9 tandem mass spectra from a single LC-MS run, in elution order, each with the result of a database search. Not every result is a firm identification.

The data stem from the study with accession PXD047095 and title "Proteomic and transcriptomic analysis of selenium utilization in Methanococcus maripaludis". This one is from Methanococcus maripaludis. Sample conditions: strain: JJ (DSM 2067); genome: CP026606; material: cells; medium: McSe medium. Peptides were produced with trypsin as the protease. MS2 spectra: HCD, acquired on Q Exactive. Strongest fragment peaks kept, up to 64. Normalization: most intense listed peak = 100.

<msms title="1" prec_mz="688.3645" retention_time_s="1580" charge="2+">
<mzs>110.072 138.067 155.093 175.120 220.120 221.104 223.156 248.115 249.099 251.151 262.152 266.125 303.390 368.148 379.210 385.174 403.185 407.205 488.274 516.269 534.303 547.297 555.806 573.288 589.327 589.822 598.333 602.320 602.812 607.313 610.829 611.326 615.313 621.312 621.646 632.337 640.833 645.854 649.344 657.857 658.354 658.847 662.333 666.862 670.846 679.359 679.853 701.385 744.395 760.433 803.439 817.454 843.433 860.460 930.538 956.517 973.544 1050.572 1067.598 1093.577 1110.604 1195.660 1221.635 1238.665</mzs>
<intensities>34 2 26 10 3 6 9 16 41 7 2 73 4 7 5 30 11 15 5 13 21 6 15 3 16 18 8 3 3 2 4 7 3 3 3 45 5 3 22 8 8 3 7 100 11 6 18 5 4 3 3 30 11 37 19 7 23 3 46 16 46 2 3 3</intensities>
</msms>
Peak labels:
175.12: y1 +R
262.15: y2 +S
632.34: y6
803.44: y7 +K(carb)
860.46: y8 +G
973.54: y9 +I
1110.60: y10 +H
555.81: y10(2+)
1238.67: y11 +Q
266.13: b2 +HQ
403.19: b3 +H
516.27: b4 +I
573.29: b5 +G
744.40: b6 +K(carb)
615.31: y6-17
843.43: y8-17
956.52: y9-17
1093.58: y10-17
547.30: y10-17(2+)
1221.64: y11-17
610.83: y11-18(2+)
611.33: y11-17(2+)
248.12: b2-18
249.10: b2-17
385.17: b3-18
488.27: a4
679.36: precursor-18(2+)
679.85: precursor-17(2+)
223.16: HI-28 internal
251.15: HI internal
379.21: QHI internal
110.07: immonium H
Ranking: {"HQHIGK(carb)PSSVSR": "45%", "HQHLGK(carb)PSSVSR": "45%"}

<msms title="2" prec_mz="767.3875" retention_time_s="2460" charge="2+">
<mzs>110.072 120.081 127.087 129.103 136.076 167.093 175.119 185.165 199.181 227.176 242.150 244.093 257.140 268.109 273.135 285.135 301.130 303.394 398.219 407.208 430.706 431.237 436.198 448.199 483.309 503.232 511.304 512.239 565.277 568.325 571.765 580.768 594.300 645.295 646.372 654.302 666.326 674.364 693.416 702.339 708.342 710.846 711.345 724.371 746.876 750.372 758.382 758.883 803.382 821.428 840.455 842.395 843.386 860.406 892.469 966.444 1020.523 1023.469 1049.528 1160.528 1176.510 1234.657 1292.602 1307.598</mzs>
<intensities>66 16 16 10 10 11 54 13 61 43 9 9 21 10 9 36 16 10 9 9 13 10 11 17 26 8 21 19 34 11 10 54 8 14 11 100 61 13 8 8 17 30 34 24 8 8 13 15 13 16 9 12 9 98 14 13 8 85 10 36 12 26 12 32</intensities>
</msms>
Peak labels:
175.12: y1 +R
407.21: y3 +MT
565.28: y5 +GT
666.33: y6 +T
860.41: y7 +H(cam)
430.71: y7(2+)
1023.47: y8 +Y
512.24: y8(2+)
1160.53: y9 +H
580.77: y9(2+)
1307.60: y10 +F
654.30: y10(2+)
710.85: y11(2+) +I
227.18: b2 +II
511.30: b4 +FH
674.36: b5 +Y
842.40: y7-18
843.39: y7-17
503.23: y8-18(2+)
571.77: y9-18(2+)
645.30: y10-18(2+)
199.18: a2
483.31: a4
646.37: a5
758.38: precursor-18(2+)
257.14: FH-28 internal
273.14: HY-28 internal
285.14: FH internal
301.13: HY internal
398.22: IFH internal
448.20: FHY internal
110.07: immonium H
120.08: immonium F
136.08: immonium Y
711.35: y11(2+) isotope
758.88: precursor-18(2+) isotope
Ranking: {"IIFHYH(cam)TGTMTR": "75%"}

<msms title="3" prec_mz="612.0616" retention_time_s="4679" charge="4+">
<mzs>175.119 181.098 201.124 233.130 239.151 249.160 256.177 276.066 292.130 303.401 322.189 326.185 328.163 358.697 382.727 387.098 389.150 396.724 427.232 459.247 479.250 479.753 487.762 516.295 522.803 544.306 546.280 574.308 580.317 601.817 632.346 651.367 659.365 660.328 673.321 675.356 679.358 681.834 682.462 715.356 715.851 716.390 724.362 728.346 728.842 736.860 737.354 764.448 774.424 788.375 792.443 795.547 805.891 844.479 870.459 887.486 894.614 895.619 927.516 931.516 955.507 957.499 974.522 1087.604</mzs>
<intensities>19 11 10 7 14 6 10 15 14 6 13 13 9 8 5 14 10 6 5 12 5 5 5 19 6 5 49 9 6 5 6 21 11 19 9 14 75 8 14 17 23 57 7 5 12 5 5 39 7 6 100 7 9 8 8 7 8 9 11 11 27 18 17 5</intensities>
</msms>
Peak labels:
175.12: y1 +R
322.19: y2 +F
459.25: y3 +H
546.28: y4 +S
659.37: y5 +I
716.39: y6 +G
358.70: y6(2+)
887.49: y7 +K(carb)
974.52: y8 +S
487.76: y8(2+)
1087.60: y9 +L
544.31: y9(2+)
601.82: y10(2+) +D
681.83: y11(2+) +C(cam)
256.18: b2 +VR
516.30: b4 +PY
679.36: b5 +Y
792.44: b6 +L
396.72: b6(2+)
955.51: b7 +Y
870.46: y7-17
957.50: y8-17
479.25: y8-17(2+)
673.32: y11-17(2+)
736.86: y12-18(2+)
737.35: y12-17(2+)
239.15: b2-17
651.37: a5
764.45: a6
927.52: a7
201.12: LS internal
276.07: C(cam)D internal
292.13: YQ internal
389.15: C(cam)DL internal
479.75: y8-17(2+) isotope
Ranking: {"VRPYYLYQC(cam)DLSK(carb)GISHFR": "90%"}
Bonds covered: 16 of 18

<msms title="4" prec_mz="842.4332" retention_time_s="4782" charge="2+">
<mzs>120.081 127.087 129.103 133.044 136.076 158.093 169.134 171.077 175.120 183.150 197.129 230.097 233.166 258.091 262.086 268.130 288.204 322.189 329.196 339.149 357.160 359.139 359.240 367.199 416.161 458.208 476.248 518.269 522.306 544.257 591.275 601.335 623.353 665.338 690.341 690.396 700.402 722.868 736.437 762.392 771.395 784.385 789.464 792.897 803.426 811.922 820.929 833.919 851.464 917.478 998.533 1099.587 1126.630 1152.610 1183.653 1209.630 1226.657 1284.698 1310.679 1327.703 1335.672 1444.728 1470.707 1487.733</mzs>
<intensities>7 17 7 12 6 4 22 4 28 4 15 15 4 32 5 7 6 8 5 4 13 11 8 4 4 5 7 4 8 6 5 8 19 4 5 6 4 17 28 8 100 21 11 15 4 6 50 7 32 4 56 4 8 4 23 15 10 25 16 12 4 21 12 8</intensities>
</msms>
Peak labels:
175.12: y1 +R
288.20: y2 +L
359.24: y3 +A
522.31: y4 +Y
623.35: y5 +T
736.44: y6 +I
851.46: y7 +D
998.53: y8 +F
1226.66: y10 +GK(carb)
1327.70: y11 +T
1487.73: y12 +C(cam)
792.90: y13(2+) +P
197.13: b2 +VP
357.16: b3 +C(cam)
458.21: b4 +T
158.09: y1-17
1152.61: y9-17
1209.63: y10-17
1310.68: y11-17
1470.71: y12-17
784.39: y13-17(2+)
339.15: b3-18
169.13: a2
833.92: precursor-17(2+)
230.10: PC(cam)-28 internal
258.09: PC(cam) internal
262.09: C(cam)T internal
359.14: PC(cam)T internal
416.16: PC(cam)TG internal
120.08: immonium F
133.04: immonium C(cam)
136.08: immonium Y
Ranking: {"VPC(cam)TGK(carb)FDITYALR": "90%"}
Bonds covered: 12 of 13

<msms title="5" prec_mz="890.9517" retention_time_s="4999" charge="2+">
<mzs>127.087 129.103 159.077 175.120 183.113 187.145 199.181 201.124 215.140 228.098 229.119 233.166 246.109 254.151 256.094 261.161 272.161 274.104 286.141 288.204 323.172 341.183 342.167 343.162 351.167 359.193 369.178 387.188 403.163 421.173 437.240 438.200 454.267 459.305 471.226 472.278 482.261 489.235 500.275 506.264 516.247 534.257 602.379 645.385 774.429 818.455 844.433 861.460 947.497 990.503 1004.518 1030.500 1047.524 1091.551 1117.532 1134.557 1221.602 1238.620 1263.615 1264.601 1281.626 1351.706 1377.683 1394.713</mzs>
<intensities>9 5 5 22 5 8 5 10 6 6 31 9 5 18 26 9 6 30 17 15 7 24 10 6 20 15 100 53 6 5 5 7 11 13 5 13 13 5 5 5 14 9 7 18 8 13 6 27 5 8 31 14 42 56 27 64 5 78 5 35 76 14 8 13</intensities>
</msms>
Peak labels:
175.12: y1 +R
288.20: y2 +L
459.31: y3 +K(carb)
645.39: y4 +W
774.43: y5 +E
861.46: y6 +S
990.50: y7 +E
1047.52: y8 +G
1134.56: y9 +S
1281.63: y10 +F
1394.71: y11 +I
229.12: b2 +ID
286.14: b3 +G
387.19: b4 +T
500.28: b5 +I
844.43: y6-17
1030.50: y8-17
1117.53: y9-17
1263.62: y10-18
1264.60: y10-17
1377.68: y11-17
369.18: b4-18
482.26: b5-18
201.12: a2
359.19: a4
472.28: a5
159.08: GT internal
187.15: TI-28 internal
215.14: TI internal
233.17: IF-28 internal
254.15: GTI-18 internal
256.09: DGT-18 internal
261.16: IF internal
272.16: GTI internal
274.10: DGT internal
403.16: SEW internal
421.17: FSGE internal
Ranking: {"IDGTIFSGESEWK(carb)LR": "90%"}
Bonds covered: 13 of 14

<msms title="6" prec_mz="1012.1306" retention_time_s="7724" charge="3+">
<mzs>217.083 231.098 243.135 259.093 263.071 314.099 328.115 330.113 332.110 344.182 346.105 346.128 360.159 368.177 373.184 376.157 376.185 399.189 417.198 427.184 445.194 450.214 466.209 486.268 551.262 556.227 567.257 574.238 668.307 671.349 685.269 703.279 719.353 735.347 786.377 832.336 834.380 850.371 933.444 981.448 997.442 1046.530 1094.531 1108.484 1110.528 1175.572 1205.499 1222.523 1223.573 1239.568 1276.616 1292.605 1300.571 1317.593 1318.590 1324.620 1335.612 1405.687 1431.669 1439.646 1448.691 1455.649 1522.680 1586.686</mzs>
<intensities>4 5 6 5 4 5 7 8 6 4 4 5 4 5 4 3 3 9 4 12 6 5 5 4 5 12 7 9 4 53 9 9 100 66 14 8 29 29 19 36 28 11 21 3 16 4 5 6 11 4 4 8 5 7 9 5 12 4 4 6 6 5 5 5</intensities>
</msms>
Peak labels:
450.21: y4
551.26: y5 +T
719.35: y7 +PA
834.38: y8 +D
981.45: y9 +F
1094.53: y10 +L
1223.57: y11 +E
1324.62: y12 +T
1439.65: y13 +D
1586.69: y14 +M(ox)
217.08: b2 +ES
332.11: b3 +D
445.19: b4 +L
574.24: b5 +E
703.28: b6 +E
1108.48: b9 +FSK(carb)
1222.52: b10 +N
1335.61: b11 +I
668.31: b11(2+)
1448.69: b12 +L
1522.68: y14-64
314.10: b3-18
427.18: b4-18
556.23: b5-18
685.27: b6-18
832.34: b7-18
1205.50: b10-17
1317.59: b11-18
1318.59: b11-17
1431.67: b12-17
417.20: a4
231.10: TE internal
243.14: LE internal
259.09: EE internal
263.07: M(ox)D internal
328.12: DTE-18 internal
344.18: TEL internal
346.13: DTE internal
360.16: FDP internal
373.18: SK(carb)N internal
376.16: LM(ox)D internal
376.19: LFD internal
486.27: SK(carb)NI internal
Ranking: {"ESDLEEFSK(carb)NILM(ox)DTELFDPATSGMR": "80%", "ESDLEEFSK(carb)NILMDTELFDPATSGM(ox)R": "5%"}

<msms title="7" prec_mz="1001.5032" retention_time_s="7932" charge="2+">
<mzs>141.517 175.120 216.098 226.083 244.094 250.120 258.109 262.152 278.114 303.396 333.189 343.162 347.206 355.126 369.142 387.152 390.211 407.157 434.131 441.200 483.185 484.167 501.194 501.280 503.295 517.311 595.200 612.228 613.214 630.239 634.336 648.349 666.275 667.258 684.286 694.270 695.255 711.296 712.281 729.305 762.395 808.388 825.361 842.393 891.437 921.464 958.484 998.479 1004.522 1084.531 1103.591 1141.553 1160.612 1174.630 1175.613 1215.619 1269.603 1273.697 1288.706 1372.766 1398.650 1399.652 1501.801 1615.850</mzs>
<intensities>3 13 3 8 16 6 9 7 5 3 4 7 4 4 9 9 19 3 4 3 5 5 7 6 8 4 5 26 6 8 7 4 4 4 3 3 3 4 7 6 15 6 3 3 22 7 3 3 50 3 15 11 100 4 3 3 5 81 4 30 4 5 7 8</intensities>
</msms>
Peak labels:
175.12: y1 +R
262.15: y2 +S
333.19: y3 +A
390.21: y4 +G
503.30: y5 +L
634.34: y6 +M
762.40: y7 +Q
891.44: y8 +E
1004.52: y9 +I
1103.59: y10 +V
1160.61: y11 +G
1273.70: y12 +L
1372.77: y13 +V
1501.80: y14 +E
1615.85: y15 +N
244.09: b2 +EN
387.15: b3 +E(me)
501.19: b4 +N
630.24: b5 +E
729.31: b6 +V
842.39: b7 +L
998.48: b9 +GV
226.08: b2-18
369.14: b3-18
483.19: b4-18
484.17: b4-17
612.23: b5-18
613.21: b5-17
711.30: b6-18
712.28: b6-17
825.36: b7-17
216.10: a2
258.11: NE(me) internal
343.16: NEV internal
Ranking: {"ENE(me)NEVLGVIEQMLGASR": "85%"}
Bonds covered: 16 of 17

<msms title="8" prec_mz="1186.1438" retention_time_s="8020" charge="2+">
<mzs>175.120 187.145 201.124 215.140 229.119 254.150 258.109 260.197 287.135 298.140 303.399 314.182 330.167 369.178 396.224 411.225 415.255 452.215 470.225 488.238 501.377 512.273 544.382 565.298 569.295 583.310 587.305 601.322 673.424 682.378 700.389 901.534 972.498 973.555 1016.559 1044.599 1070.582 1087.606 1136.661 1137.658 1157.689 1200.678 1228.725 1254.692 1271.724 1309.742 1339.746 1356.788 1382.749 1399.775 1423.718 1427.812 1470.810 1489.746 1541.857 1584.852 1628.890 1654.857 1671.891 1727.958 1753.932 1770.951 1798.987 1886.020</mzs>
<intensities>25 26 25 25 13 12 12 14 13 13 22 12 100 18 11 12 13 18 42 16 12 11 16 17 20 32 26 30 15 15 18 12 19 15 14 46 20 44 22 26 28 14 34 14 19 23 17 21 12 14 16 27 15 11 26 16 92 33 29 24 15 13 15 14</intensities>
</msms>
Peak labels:
260.20: y2 +LK
544.38: y4 +K(carb)I
673.42: y5 +E
901.53: y7 +EV
1016.56: y8 +D
1087.61: y9 +A
1200.68: y10 +I
1271.72: y11 +A
1399.78: y12 +Q
1470.81: y13 +A
1584.85: y14 +N
1671.89: y15 +S
1770.95: y16 +V
215.14: b2 +TL
330.17: b3 +D
601.32: b6 +ISA
700.39: b7 +V
972.50: b10 +SNA
1070.58: y9-17
1254.69: y11-17
1382.75: y12-17
1654.86: y15-17
1753.93: y16-17
512.27: b5-18
583.31: b6-18
682.38: b7-18
187.15: a2
201.12: IS internal
229.12: LD internal
Ranking: {"TLDISAVSNAQAIADEVEK(carb)ILK": "90%"}
Bonds covered: 15 of 21

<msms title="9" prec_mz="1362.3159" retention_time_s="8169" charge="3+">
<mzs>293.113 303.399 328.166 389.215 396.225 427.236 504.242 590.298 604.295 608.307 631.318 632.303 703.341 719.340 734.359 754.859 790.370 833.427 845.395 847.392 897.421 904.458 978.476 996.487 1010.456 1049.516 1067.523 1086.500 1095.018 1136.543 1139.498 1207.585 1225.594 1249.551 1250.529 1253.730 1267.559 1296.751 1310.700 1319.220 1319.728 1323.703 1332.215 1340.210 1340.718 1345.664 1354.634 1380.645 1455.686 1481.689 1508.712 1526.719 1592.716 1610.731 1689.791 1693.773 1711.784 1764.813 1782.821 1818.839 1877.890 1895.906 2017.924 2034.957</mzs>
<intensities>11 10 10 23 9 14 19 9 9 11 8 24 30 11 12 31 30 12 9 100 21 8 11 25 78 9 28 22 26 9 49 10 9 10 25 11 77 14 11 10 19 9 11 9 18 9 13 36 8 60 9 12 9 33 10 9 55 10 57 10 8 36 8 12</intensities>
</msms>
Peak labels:
389.22: y3 +DVR
504.24: y4 +D
632.30: y5 +Q
703.34: y6 +A
790.37: y7 +S
847.39: y8 +G
1010.46: y9 +Y
1139.50: y10 +E
1267.56: y11 +Q
1380.65: y12 +I
1481.69: y13 +T
1610.73: y14 +E
1711.78: y15 +T
1782.82: y16 +A
1895.91: y17 +L
608.31: b5
1249.55: y11-18
1250.53: y11-17
1592.72: y14-18
1693.77: y15-18
1764.81: y16-18
1877.89: y17-18
1067.52: y19-18(2+)
590.30: b5-18
293.11: EY internal
Ranking: {"YPFTVSM(ox)AVASAE(me)TAYE(me)AQKLATETIQEYGSAQDDVR": "15%", "YPFTVSM(ox)AVASAE(me)TAYEAQK(me)LATETIQEYGSAQDDVR": "10%", "YPFTVSM(ox)AVASAETAYE(me)AQK(me)LATETIQEYGSAQDDVR": "10%"}